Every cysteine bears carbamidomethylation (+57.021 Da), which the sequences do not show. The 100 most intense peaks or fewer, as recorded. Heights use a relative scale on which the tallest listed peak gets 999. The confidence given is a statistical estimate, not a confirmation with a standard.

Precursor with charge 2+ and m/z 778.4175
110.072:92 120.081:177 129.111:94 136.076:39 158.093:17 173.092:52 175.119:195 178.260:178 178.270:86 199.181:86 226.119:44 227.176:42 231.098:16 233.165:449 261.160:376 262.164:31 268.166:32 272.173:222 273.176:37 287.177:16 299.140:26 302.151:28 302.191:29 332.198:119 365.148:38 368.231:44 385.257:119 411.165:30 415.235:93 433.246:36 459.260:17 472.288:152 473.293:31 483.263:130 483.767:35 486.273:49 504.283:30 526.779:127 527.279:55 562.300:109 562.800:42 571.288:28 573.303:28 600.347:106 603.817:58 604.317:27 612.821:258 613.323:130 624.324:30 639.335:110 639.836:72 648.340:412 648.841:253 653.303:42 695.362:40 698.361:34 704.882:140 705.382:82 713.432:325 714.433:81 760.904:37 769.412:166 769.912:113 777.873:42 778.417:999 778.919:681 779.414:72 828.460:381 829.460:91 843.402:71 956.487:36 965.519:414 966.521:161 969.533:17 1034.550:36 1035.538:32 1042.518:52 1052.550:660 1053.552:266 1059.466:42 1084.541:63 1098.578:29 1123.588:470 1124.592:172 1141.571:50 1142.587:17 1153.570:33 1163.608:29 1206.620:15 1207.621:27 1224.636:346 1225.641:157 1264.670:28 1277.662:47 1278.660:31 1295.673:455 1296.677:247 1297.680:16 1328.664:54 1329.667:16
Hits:
1. FLATASHDLQSPLR	high
Modifications: none | Chemical formula: C69H110N20O21 | Monoisotopic mass: 1554.8154 Da | Error: +3.2 ppm | Matched intensity: 87% | Protein's organism: Rhizobium etli | Residues the ladder does not order: P12-L13
Ion assignments:
110.07  imm(H)
120.08  imm(F)
158.09  y1-NH3
173.09  internal AT
175.12  y1
233.17  a2
261.16  b2
262.16  b2 M+1
332.20  b3
368.23  y3-NH3
385.26  y3
411.17  internal ASHD
415.24  b4-H2O
433.25  b4
472.29  y4
473.29  y4 M+1
483.26  y8^2
483.77  y8^2 M+1
486.27  b5-H2O
504.28  b5
526.78  y9^2
527.28  y9^2 M+1
562.30  y10^2
562.80  y10^2 M+1
573.30  b6-H2O
600.35  y5
603.82  y11-H2O^2
604.32  y11-H2O^2 M+1
612.82  y11^2
613.32  y11^2 M+1
639.34  y12-H2O^2
639.84  y12-H2O^2 M+1
648.34  y12^2
648.84  y12^2 M+1
704.88  y13^2
705.38  y13^2 M+1
713.43  y6
714.43  y6 M+1
769.41  precursor-H2O^2
769.91  precursor-H2O^2 M+1
778.42  precursor^2
778.92  precursor^2 M+1
779.41  precursor^2 M+2
828.46  y7
829.46  y7 M+1
843.40  b8
956.49  b9
965.52  y8
966.52  y8 M+1
1034.55  y9-H2O
1052.55  y9
1053.55  y9 M+1
1084.54  b10
1123.59  y10
1124.59  y10 M+1
1153.57  b11-H2O
1206.62  y11-H2O
1224.64  y11
1225.64  y11 M+1
1277.66  y12-H2O
1278.66  y12-H2O M+1
1295.67  y12
1296.68  y12 M+1
1297.68  y12 M+2

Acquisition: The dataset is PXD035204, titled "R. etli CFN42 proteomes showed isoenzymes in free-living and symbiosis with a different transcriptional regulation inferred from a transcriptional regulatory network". The sample was sourced from Rhizobium etli CFN 42. Sample details: strain: CFN42; material: free-living cells; setting: free-living culture; time: 6 h growth; medium: minimal medium with ammonium chloride and succinate. Protease used: trypsin. Data were collected with HCD fragmentation on LTQ.